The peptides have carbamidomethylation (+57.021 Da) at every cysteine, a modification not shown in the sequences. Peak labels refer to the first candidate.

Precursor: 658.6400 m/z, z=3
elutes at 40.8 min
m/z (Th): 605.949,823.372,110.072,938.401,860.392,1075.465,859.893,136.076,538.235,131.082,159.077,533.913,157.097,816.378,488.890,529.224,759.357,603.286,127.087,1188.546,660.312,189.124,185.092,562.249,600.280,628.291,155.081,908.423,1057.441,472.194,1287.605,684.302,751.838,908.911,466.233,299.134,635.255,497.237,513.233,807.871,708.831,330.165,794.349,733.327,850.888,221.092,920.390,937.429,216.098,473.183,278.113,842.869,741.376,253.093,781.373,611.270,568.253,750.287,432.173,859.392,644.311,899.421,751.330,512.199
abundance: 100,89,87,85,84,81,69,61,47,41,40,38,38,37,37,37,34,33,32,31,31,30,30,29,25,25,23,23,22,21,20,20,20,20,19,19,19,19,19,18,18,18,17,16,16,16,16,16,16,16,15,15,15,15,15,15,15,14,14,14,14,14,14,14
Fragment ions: 110.07 -> immonium H | 127.09 -> internal-GP-CO | 131.08 -> a(2) | 136.08 -> immonium Y | 155.08 -> internal-GP | 157.10 -> internal-PS-CO | 159.08 -> b(2) | 185.09 -> internal-PS | 189.12 -> y(2) | 216.10 -> internal-NT | 221.09 -> internal-YG | 253.09 -> internal-HN(deam) | 278.11 -> internal-GGY | 299.13 -> internal-PSN | 330.17 -> internal-TEV | 432.17 -> internal-SNTE | 466.23 -> y(5) | 473.18 -> internal-HN(deam)YG | 529.22 -> internal-PSNTE | 538.24 -> y(10)^2+ | 603.29 -> y(6) | 605.95 -> y(17)^3+ | 628.29 -> internal-PSNTEV | 644.31 -> y(12)^2+ | 660.31 -> y(7) | 708.83 -> y(13)^2+ | 759.36 -> y(14)^2+ | 807.87 -> y(15)-NH3^2+ | 816.38 -> y(15)^2+ | 823.37 -> y(8) | 850.89 -> y(16)-H2O^2+ | 859.89 -> y(16)^2+ | 860.39 -> y(16)^2+ M+1 | 899.42 -> y(17)-H2O^2+ | 908.42 -> y(17)^2+ | 938.40 -> y(9) | 1075.47 -> y(10) | 1188.55 -> y(11) | 1287.61 -> y(12)
Interpretation: TGPSNTEVIHN(deam)YGHGGYGL, probability 99%
Elemental formula: C86H124N24O30; Calculated mass: 1972.8915 Da; Error: +3.4 ppm; Species: Homo sapiens; Observed mass: 1972.898 Da; Residues the ladder does not order: T1-G2, G15-Y17, G18-L19

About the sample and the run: Sample organism: Homo sapiens. Fragmentation: HCD.